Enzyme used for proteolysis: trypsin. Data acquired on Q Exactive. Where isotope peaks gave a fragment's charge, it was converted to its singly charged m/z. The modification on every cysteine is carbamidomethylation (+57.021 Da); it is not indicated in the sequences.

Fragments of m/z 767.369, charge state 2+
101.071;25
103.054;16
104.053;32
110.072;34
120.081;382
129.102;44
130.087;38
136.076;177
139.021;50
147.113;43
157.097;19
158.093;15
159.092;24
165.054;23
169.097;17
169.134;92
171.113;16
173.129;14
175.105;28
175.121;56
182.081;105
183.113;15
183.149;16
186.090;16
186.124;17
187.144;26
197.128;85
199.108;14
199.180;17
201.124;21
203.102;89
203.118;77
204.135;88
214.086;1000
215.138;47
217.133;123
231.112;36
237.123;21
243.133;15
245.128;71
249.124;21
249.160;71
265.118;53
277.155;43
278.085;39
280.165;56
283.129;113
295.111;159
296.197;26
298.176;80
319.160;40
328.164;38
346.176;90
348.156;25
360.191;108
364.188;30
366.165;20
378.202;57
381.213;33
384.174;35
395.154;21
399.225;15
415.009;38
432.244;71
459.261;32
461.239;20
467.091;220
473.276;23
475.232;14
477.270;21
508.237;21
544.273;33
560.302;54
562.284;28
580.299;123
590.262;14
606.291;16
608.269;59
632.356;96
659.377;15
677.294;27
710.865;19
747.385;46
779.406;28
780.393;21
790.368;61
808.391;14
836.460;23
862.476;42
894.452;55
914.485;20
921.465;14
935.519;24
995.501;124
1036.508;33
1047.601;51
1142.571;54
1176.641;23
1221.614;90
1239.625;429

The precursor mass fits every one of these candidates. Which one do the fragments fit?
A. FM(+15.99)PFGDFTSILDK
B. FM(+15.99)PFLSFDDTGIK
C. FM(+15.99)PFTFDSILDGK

The answer is C. Matching b and y ions: 5 for A, 5 for B and 11 for C.

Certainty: 99%
Labelled peaks:
104.053: immonium M
120.081: immonium F
129.102: y1-H2O
130.087: y1-NH3
147.113: y1
186.124: y2-H2O
204.135: y2
231.112: b2-CH4SO
295.111: b2
319.160: y3
328.164: b3-CH4SO
346.176: PFT internal
399.225: ILDG internal
432.244: y4
475.232: b4-CH4SO
608.269: PFTFD internal
632.356: y6
747.385: y7
894.452: y8
995.501: y9
1142.571: y10
1221.614: y11-H2O
1239.625: y11